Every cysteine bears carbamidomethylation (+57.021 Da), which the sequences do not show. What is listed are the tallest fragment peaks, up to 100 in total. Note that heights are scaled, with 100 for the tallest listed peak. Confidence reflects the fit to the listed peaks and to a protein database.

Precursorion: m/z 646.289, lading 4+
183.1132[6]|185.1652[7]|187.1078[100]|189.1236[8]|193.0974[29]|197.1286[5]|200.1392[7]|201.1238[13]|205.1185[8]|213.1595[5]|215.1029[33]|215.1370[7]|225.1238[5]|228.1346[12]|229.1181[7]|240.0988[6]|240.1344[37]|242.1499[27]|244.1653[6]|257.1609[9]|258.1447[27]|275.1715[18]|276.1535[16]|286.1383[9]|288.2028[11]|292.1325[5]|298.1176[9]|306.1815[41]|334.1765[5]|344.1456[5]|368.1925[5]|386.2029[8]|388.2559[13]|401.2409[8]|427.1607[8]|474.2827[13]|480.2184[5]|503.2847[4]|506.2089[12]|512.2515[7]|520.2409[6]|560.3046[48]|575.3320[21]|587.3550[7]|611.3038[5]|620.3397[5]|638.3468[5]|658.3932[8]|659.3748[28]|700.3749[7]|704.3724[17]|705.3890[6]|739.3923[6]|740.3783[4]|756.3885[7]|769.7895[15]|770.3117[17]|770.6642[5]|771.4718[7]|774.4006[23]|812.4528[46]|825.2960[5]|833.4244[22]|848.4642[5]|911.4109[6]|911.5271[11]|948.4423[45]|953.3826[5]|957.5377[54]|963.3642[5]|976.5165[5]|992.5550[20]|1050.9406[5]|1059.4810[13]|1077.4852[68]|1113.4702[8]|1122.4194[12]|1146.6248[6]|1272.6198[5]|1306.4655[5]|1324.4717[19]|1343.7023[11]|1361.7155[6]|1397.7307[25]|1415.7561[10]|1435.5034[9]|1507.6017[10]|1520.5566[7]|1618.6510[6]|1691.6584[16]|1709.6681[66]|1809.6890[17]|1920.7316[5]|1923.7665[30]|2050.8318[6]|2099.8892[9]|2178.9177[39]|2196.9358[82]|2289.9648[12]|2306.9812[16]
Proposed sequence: GSLQPGTSHVNEFDSDVDVGDLQK and a calcium ion in place of two protons (+37.947 Da), position not fixed by the fragments
Match confidence: 90%
From protein: Pancreatic triacylglycerol lipase (Pnlip, Q6P8U6); Residues: 391-414; Protein's organism: Mus musculus
Assigned peaks: 240.13 is b3-H2O, 257.16 is y2-H2O, 258.14 is b3, 275.17 is y2, 286.14 is internal-GDL, 368.19 is b4-H2O, 386.20 is b4, 388.26 is y3, 480.22 is internal-HVNE, 503.28 is y4, 560.30 is y5, 659.37 is y6, 756.39 is y7-H2O, 774.40 is y7, 953.38 is b18-H2O²⁺, 1113.47 is y10, 1618.65 is y14, 1691.66 is b16-H2O, 1709.67 is b16, 1923.77 is b18, 2099.89 is y19, 2178.92 is y20-H2O, 2196.94 is y20, 2289.96 is b22-H2O, 2306.98 is y21-H2O

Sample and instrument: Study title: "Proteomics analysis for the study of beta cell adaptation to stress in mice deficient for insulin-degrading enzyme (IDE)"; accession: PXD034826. The sample under study is from Mus musculus. Conditions of this sample: strain: NOD; material: pancreatic islets. Proteolysis was carried out with trypsin. The instrument in this experiment was timsTOF. Multiply charged fragments may be listed at their singly charged m/z, since the data were charge-deconvoluted.